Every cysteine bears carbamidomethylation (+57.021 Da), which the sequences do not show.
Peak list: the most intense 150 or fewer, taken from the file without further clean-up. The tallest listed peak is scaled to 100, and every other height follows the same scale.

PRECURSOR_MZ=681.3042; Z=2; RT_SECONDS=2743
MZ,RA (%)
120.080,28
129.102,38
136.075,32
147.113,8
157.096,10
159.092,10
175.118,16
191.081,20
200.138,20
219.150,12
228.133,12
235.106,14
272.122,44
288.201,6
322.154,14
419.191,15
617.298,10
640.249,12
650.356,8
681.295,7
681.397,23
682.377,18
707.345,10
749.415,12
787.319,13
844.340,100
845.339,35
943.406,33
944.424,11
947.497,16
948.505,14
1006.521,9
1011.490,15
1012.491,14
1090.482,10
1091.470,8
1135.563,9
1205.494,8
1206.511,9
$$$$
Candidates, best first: {"GVDFVGFCSMSR": 0.99}
Molecular formula: C58H88N16O18S2
Calculated mass: 1360.5904 Da
Precursor error: +2.5 ppm
Explained intensity: 53%
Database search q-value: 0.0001
Protein match: Ku domain-containing protein (cku-70, Q9U2D2)
Protein positions: 362-373
Neutral mass: 1360.594 Da
Order not fixed by the main ion series: G1-V2, C8-S11
Peak labels:
m/z 120.08: imm(F)
m/z 129.10: a2
m/z 157.10: b2
m/z 175.12: y1
m/z 272.12: b3
m/z 419.19: b4
m/z 640.25: y5
m/z 681.30: p^2
m/z 787.32: y6
m/z 844.34: y7
m/z 845.34: y7 13C
m/z 943.41: y8
m/z 1090.48: y9
m/z 1205.49: y10

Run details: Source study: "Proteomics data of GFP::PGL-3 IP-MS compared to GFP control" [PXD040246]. The analysed material came from Caenorhabditis elegans. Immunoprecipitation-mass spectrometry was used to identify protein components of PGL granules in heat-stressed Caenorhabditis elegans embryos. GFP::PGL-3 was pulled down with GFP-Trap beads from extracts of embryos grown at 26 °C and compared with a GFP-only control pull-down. Experimental condition: material: embryos; treatment: heat stress (26 °C); extract: GFP-Trap immunoprecipitation. Protein cleavage by trypsin. The measurements used Orbitrap Exploris 480 as the mass spectrometer and HCD for fragmentation.